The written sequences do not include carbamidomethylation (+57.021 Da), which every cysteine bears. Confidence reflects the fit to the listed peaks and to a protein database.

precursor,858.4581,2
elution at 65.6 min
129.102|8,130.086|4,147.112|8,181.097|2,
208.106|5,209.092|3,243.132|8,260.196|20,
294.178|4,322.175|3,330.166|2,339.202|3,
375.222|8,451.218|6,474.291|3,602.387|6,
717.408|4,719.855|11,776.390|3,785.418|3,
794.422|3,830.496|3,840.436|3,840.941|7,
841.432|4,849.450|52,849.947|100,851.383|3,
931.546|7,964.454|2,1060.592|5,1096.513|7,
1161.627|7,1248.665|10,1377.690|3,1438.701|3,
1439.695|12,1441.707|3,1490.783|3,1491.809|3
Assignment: QPLESTETLDKVDIK
Estimated confidence: 0.99
Competing matches: none close
PTMs: none
Calculated mass: 1714.8989 Da
Bond coverage: 14 of 14
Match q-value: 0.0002
Order not shown by the fragments: none
Identified fragments:
m/z 129.102: y1-H2O
m/z 130.086: y1-NH3
m/z 147.112: y1
m/z 208.106: b2-H2O
m/z 209.092: b2-NH3
m/z 243.132: int. LE
m/z 260.196: y2
m/z 322.175: b3-NH3
m/z 330.166: int. LES
m/z 339.202: b3
m/z 375.222: y3
m/z 451.218: b4-NH3
m/z 474.291: y4
m/z 602.387: y5
m/z 717.408: y6
m/z 719.855: b13-H2O 2+
m/z 776.390: b14-H2O 2+
m/z 794.422: y14 2+
m/z 830.496: y7
m/z 849.450: p-H2O 2+
m/z 849.947: p-NH3 2+
m/z 931.546: y8
m/z 1060.592: y9
m/z 1096.513: b10-H2O
m/z 1161.627: y10
m/z 1248.665: y11
m/z 1377.690: y12
m/z 1438.701: b13-H2O
m/z 1439.695: b13-NH3
m/z 1490.783: y13

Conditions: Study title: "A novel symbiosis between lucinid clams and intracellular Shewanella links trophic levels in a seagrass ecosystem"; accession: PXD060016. Conditions of this sample: organism: Loripes orbiculatus with symbionts (Candidatus Thiodiazotropha taylori, Shewanella sp.); material: gill tissue; setting: intertidal seagrass sediment. Cleavage enzyme: trypsin. Note that the data were acquired on Q Exactive HF with HCD fragmentation.